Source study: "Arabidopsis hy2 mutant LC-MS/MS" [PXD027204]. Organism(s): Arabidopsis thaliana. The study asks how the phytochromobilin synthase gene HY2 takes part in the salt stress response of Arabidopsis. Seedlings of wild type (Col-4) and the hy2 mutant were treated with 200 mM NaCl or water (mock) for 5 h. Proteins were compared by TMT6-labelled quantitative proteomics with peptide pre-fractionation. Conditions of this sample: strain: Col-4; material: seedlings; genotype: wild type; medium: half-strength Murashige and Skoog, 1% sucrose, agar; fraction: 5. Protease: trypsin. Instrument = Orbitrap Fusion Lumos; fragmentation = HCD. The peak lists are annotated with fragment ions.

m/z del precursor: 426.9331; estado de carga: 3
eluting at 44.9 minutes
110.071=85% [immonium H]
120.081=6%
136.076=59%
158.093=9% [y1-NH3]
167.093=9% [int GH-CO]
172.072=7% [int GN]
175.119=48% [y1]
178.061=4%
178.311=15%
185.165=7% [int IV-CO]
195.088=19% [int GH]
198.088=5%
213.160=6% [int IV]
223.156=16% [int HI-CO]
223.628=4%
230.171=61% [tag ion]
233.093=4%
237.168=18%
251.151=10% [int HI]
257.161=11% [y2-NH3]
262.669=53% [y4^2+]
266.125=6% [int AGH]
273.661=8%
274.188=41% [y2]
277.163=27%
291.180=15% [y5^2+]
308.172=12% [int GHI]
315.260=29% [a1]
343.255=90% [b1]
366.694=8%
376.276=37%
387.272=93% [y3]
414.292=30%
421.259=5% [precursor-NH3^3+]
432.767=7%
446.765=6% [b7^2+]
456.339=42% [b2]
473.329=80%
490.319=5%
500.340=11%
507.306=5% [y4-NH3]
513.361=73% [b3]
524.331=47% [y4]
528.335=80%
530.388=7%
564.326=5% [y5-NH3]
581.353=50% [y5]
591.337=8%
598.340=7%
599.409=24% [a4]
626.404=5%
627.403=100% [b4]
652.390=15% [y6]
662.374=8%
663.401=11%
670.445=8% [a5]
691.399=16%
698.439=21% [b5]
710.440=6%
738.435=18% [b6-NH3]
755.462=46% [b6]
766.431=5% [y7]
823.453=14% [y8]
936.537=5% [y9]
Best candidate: (tmt)-LLGNAGHIVR (high, 99%)
Modifications: a TMT 6/10/11-plex tag on the N-terminus
Formula: C54[13C]4H100N17[15N]O14
Calculated mass: 1277.7771 Da
Error: +0.3 ppm
Bonds covered: 9 of 9
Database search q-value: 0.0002
Precursor neutral mass: 1277.777 Da
Residues whose order the peaks leave open: none